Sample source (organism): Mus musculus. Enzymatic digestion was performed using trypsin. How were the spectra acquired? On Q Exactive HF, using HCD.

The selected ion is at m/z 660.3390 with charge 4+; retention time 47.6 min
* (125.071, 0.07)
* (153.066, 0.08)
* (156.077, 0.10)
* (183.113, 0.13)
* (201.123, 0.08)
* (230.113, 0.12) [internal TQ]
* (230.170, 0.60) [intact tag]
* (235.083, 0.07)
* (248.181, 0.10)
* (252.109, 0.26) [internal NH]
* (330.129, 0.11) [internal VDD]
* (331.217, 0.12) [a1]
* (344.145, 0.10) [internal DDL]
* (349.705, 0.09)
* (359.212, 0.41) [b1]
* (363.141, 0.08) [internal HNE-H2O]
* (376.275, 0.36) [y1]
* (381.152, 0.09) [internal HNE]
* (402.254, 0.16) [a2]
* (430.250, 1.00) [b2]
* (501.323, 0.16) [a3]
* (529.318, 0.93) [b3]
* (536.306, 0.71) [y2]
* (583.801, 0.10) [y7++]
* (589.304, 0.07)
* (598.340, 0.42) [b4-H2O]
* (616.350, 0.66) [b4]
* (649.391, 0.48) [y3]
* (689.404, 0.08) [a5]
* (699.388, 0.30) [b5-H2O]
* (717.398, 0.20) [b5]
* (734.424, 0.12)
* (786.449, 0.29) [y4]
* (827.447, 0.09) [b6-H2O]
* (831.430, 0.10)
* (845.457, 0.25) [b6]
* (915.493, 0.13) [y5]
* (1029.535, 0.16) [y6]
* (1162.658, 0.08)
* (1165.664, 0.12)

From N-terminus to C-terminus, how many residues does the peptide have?
The peptide has 19 residues.

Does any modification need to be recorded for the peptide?
Modified: yes (a TMT 6/10/11-plex tag on the N-terminus, carbamidomethylation on C18 and a TMT 6/10/11-plex tag on K19).

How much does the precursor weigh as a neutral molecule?
Taking the proton mass 1.00728 off the m/z and then multiplying by 4 gives 2637.327 Da.

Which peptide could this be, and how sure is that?
[+229.1629]-EAVSTQVDDLANHNEHLC[+57.0215]K[+229.1629], almost certain